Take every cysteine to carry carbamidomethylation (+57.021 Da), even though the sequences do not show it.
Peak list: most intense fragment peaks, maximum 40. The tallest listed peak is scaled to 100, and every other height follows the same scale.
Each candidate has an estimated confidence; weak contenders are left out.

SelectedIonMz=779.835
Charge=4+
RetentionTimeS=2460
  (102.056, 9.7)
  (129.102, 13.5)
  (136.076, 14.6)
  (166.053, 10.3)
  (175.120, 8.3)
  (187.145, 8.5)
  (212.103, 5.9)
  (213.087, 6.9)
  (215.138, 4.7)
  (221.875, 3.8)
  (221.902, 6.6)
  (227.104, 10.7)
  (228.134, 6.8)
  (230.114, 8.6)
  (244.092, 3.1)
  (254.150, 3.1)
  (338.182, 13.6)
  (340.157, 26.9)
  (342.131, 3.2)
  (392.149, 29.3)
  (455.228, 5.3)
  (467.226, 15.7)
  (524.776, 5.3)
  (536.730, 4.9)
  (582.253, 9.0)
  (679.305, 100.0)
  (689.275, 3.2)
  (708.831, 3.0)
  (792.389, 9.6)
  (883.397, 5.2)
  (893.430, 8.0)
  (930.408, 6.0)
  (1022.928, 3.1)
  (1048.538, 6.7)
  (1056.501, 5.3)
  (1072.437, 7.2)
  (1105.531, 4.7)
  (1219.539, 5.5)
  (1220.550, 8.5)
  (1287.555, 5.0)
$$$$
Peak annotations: y1 175.12 | y2 338.18 | y3 467.23 | y4 582.25 | y5 679.31 | y5++ 340.16 | y6 792.39 | y7 893.43 | y8 1056.50 | y15++ 930.41 | y17++ 1022.93 | b2 212.10 | b4 455.23 | b10++ 536.73 | int TI-CO 187.15 | int PD 213.09 | int TI 215.14 | int EN 244.09 | int PDE 342.13 | imm(E) 102.06 | imm(Y) 136.08
Matches: {"PNKDTSENADGQSDENKDDYTIPDEYR": "probable, 90%"}
Intensity explained: 65% | Source protein: Matrin-3 (MATR3, P43243) | Protein positions: 754-780 | Protein's organism: Homo sapiens | Measured neutral mass: 3115.311 Da | Residues the ladder does not order: P1-N2, K3-D4, T5-D10, G11-Q12, S13-D19

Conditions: Sampled organism(s): Homo sapiens. Sample details: material: kidney tissue; method: LC-MS/MS, Q Exactive HF. Note that fragmentation was by HCD.